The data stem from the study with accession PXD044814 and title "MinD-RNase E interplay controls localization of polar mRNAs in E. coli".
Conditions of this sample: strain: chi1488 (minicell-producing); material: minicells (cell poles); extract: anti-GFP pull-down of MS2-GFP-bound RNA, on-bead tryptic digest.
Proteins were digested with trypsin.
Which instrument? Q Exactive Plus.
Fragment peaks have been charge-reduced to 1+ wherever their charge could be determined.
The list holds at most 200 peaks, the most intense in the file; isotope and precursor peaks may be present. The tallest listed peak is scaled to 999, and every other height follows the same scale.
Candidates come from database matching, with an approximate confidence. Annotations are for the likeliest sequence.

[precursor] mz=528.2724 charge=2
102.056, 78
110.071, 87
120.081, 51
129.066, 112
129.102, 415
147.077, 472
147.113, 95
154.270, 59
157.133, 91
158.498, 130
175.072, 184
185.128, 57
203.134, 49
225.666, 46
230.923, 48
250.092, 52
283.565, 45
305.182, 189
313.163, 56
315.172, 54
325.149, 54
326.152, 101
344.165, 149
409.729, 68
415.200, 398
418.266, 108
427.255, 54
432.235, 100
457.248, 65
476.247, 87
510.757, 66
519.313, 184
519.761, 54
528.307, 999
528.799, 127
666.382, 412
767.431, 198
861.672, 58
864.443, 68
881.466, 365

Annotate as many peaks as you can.
y1 147.11
y3 305.18
y4 418.27
y5 519.31
y6 666.38
y7 767.43
y8 881.47
b2 175.07
y1-H2O 129.10
y8-NH3 864.44
y8-H2O++ 432.24
y9-NH3++ 476.25
a2 147.08
prec-NH3++ 519.76
F immonium 120.08

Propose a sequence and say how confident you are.
SSNTFTLGTK
Confidence in the match: very strong

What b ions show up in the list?
b2.

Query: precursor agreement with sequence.
The error is +0.7 ppm, given a calculated m/z of 528.2720.